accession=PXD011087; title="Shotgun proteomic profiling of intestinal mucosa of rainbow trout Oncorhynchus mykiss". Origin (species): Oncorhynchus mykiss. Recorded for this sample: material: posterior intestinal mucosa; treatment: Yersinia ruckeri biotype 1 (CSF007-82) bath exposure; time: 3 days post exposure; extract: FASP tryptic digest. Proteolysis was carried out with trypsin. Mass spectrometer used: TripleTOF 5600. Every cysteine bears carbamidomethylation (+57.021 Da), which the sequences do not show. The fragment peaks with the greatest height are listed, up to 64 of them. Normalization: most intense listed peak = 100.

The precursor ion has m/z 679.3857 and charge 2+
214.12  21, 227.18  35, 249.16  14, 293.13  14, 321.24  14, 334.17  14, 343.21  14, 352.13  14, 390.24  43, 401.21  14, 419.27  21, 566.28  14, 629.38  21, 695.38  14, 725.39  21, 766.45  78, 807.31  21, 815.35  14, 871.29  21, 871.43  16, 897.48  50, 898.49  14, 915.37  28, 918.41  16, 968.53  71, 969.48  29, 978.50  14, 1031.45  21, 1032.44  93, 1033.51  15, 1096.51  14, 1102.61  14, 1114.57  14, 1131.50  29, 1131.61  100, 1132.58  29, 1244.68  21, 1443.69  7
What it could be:
1. LIYAMHELIVR - 0.90
Calculated mass: 1356.7588 Da
Precursor mass error: -1.4 ppm
Explained intensity: 22%
Backbone bonds with an ion: 3 of 10
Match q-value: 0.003
Protein: Fatty-acid amide hydrolase 1 (LOC110538411, A0A8C7NHQ6)
Taxon: Oncorhynchus mykiss
Annotation:
214.12  21 "?", 227.18  35 "?", 249.16  14 "?", 293.13  14 "?", 321.24  14 "?", 334.17  14 "?", 343.21  14 "?", 352.13  14 "?", 390.24  43 "b_3", 401.21  14 "?", 419.27  21 "?", 566.28  14 "?", 629.38  21 "?", 695.38  14 "?", 725.39  21 "?", 766.45  78 "y_6", 807.31  21 "?", 815.35  14 "?", 871.29  21 "?", 871.43  16 "?", 897.48  50 "?", 898.49  14 "?", 915.37  28 "?", 918.41  16 "?", 968.53  71 "y_8", 969.48  29 "?", 978.50  14 "?", 1031.45  21 "?", 1032.44  93 "?", 1033.51  15 "?", 1096.51  14 "?", 1102.61  14 "?", 1114.57  14 "y_9-17", 1131.50  29 "?", 1131.61  100 "?", 1132.58  29 "?", 1244.68  21 "y_10", 1443.69  7 "?"